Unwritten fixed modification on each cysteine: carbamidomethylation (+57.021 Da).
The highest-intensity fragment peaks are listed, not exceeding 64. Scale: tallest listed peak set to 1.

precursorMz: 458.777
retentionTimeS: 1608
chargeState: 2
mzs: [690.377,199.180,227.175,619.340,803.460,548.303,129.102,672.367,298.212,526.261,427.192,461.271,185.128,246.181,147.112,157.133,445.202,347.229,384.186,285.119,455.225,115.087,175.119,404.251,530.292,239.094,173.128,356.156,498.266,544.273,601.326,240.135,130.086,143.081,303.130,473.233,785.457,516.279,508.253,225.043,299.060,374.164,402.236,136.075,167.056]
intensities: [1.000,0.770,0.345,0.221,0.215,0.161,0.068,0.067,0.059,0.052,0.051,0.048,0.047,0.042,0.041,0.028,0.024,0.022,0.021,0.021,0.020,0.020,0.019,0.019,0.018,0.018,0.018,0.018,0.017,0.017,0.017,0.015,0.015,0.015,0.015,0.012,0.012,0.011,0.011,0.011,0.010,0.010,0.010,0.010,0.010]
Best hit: ILAASGGTVK, 99%
PTMs: none
Chemical formula: C40H73N11O13
Protein match: Aconitase/3-isopropylmalate dehydratase large subunit alpha/beta/alpha domain-containing protein (AXG93_1783s1150, A0A176VF13)
Protein positions: 395-404
Species: Marchantia polymorpha
Observed mass: 915.539 Da
Order not shown by the fragments: none
Peaks accounted for: {"115.087": "internal AA-CO", "129.102": "y1-H2O", "130.086": "y1-NH3", "143.081": "internal AA", "147.112": "y1", "157.133": "internal LA-CO", "185.128": "internal LA", "199.180": "a2", "227.175": "b2", "246.181": "y2", "298.212": "b3", "303.130": "internal SGGT", "347.229": "y3", "402.236": "y9²⁺", "404.251": "y4", "461.271": "y5", "530.292": "y6-H2O", "548.303": "y6", "601.326": "y7-H2O", "619.340": "y7", "672.367": "y8-H2O", "690.377": "y8", "785.457": "y9-H2O", "803.460": "y9"}

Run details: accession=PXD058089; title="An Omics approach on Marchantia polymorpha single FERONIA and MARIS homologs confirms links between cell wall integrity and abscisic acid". Sample from Marchantia polymorpha. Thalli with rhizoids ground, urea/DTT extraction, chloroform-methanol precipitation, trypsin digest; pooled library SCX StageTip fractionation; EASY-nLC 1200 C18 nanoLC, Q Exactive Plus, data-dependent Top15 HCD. Experimental condition: run type: fraction series; material: thallus with rhizoids; pooled conditions: Tak-1, Tak-2, Mpfer-1, Mpmri-1; extract: strong cation exchange fractionation; fraction: SCX fraction 6. The enzyme used for digestion was trypsin. Mass spectrometer: Q Exactive Plus. Fragmentation method: HCD.